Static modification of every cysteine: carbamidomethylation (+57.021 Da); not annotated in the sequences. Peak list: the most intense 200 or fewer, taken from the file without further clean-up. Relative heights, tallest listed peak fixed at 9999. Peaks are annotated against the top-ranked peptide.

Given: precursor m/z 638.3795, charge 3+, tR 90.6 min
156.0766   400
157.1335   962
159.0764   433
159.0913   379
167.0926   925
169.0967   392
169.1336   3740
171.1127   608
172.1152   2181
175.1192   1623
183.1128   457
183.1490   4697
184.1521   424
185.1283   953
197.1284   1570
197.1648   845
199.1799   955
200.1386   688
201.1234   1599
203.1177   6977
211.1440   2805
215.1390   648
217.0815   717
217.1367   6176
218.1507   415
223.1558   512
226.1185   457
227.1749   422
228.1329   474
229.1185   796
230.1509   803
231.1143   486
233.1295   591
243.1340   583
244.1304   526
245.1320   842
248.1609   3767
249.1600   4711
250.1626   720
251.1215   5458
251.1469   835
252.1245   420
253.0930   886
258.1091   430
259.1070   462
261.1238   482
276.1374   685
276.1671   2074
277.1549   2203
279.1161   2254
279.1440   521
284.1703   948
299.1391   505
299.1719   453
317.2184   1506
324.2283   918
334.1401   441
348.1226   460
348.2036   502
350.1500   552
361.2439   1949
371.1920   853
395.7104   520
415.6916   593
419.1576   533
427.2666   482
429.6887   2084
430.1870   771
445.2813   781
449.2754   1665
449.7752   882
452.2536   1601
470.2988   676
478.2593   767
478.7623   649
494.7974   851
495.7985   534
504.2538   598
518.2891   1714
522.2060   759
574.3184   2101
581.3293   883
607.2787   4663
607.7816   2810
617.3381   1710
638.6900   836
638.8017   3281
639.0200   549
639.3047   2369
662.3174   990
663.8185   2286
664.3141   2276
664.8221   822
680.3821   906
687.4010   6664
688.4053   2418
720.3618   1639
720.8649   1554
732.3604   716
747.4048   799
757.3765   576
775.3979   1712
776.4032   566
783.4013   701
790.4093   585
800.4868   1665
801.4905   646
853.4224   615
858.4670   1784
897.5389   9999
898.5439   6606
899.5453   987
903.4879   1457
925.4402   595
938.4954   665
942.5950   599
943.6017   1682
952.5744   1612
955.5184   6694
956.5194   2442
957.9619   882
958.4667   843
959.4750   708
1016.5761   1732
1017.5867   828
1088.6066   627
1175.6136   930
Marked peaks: y2-H2O = 200.1386 | y2-NH3 = 201.1234 | y2 = 218.1507 | QVA internal = 299.1719 | y3 = 317.2184 | LLP internal = 324.2283 | LEQ internal = 371.1920 | b7++ = 395.7104 | y4-H2O = 427.2666 | y4 = 445.2813 | y8++ = 449.2754 | y8++ 13C = 449.7752 | b8++ = 452.2536 | KDLL internal = 470.2988 | y5 = 574.3184 | PILEQ internal = 581.3293 | y6 = 687.4010 | y6 13C = 688.4053 | b7 = 790.4093 | y7 = 800.4868 | y7 13C = 801.4905 | y8 = 897.5389 | y8 13C = 898.5439 | y8 13C2 = 899.5453 | b8 = 903.4879 | b9 = 1016.5761 | b9 13C = 1017.5867
Ranking: {"KISSMKDLLPILEQVAK": "99%"}
Modified residues: none; Formula: C86H153N21O25S; Theoretical neutral mass: 1912.1067 Da; Precursor error: +5.2 ppm; Share of listed intensity explained: 26%; Bonds covered: 9 of 16; Precursor neutral mass: 1912.117 Da; Residues whose order the peaks leave open: K1-D7, A16-K17

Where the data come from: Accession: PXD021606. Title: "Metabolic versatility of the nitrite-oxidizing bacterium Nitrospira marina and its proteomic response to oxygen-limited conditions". In terms of species, the sample is from Nitrospira marina Nb-295. Recorded for this sample: strain: Nb-295; material: cells. The digesting enzyme was trypsin. Acquisition instrument: Q Exactive.